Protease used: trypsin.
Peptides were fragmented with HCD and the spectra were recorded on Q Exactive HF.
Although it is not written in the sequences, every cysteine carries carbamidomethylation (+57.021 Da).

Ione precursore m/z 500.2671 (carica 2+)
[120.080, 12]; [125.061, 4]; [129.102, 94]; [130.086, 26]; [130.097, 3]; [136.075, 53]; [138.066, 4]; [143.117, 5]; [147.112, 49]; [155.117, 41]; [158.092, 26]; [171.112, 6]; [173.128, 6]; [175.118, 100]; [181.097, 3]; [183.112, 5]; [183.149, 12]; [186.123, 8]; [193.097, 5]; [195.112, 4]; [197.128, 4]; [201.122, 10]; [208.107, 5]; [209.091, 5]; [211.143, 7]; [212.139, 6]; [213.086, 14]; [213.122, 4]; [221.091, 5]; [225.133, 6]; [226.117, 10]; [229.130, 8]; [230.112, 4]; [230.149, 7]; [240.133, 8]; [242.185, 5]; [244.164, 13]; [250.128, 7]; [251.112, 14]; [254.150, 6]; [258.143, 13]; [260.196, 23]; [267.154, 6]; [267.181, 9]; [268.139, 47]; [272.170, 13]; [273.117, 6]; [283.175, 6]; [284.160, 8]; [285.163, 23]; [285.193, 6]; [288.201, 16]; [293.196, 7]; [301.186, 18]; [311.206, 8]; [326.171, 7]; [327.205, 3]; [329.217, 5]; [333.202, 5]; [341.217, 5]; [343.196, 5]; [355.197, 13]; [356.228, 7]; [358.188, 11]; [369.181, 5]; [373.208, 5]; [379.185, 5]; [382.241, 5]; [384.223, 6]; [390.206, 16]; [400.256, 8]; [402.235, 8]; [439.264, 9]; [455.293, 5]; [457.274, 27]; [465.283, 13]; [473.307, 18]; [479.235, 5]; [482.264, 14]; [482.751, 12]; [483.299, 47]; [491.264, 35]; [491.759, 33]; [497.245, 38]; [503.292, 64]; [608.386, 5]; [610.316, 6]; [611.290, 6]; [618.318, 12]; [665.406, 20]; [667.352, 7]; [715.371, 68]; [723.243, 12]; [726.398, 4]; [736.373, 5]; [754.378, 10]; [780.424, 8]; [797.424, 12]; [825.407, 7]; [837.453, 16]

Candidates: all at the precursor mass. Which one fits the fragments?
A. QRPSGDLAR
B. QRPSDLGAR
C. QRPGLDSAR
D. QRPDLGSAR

Answer: D

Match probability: 99%
Peak assignments: 175.118 y1, 715.371 y7, 503.292 y5, 268.139 b2-NH3, 497.245 b4, 491.264 precursor-H2O^2, 491.759 precursor-NH3^2, 158.092 y1-NH3, 285.163 b2, 390.206 y4, 258.143 int. LGS, 618.318 y6, 797.424 a8, 358.188 y7^2, 754.378 b7, 229.130 y2-NH3, 240.133 int. LGS-H2O, 825.407 b8, 667.352 b6, 326.171 int. PDL, 267.154 b2-H2O, 479.235 b4-H2O, 736.373 b7-H2O, 369.181 b7-NH3^2